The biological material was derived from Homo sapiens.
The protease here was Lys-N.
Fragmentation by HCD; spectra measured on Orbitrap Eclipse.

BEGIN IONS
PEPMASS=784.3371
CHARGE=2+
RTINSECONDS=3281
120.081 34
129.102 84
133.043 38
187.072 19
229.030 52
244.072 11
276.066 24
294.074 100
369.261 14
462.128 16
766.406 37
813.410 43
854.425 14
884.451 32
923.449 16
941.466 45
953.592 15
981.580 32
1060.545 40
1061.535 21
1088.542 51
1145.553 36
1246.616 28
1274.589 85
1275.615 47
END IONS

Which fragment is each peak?
y2: 294.074
b3: 369.261
b7: 813.410
b8: 884.451
b9: 941.466
b10: 1088.542
b11: 1145.553
b12: 1274.589
y2-H2O: 276.066
y4-H2O: 462.128
b9-H2O: 923.449
a10: 1060.545
int. GE: 187.072
imm F: 120.081
imm C(cam): 133.043

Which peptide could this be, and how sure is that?
RLVGEEEAGFGEC(cam)D, probability 99%

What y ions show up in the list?
y2.

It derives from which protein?
Endonuclease domain-containing 1 protein (ENDOD1, O94919), residues 22 to 35.

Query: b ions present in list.
b3, b7, b8, b9, b10, b11 and b12.